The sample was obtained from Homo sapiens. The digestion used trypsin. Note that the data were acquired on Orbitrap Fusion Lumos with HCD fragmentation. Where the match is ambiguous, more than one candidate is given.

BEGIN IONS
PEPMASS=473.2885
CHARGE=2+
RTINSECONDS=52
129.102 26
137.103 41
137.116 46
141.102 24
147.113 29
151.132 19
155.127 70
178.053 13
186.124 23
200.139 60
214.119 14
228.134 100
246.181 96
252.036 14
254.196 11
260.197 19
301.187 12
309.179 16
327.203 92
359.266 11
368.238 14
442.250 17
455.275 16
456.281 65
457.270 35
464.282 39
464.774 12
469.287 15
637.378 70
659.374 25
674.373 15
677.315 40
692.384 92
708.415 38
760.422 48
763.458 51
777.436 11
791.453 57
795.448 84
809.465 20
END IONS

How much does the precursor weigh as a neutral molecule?
The m/z less the proton mass (1.00728), all multiplied by 2, is 944.562 Da.

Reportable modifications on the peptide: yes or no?
Yes, this peptide carries a heavy SILAC label on K1, a heavy SILAC label on R4 and a heavy SILAC label on K8.

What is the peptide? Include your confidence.
K[+8.0142]TNR[+10.0083]SSVK[+8.0142]
How sure: 99%
Runners-up: none

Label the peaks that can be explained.
y(1)-H2O	137.116
y(1)	155.127
y(2)	254.196
precursor-H2O++	464.282
precursor-NH3++	464.774
b(6)-H2O	674.373
b(6)	692.384
y(6)	708.415
a(7)	763.458
b(7)	791.453
y(7)	809.465

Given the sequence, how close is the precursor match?
Theoretical m/z 473.2879; mass error +1.2 ppm.

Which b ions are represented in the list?
b6 and b7.

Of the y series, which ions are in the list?
y1, y2, y6 and y7.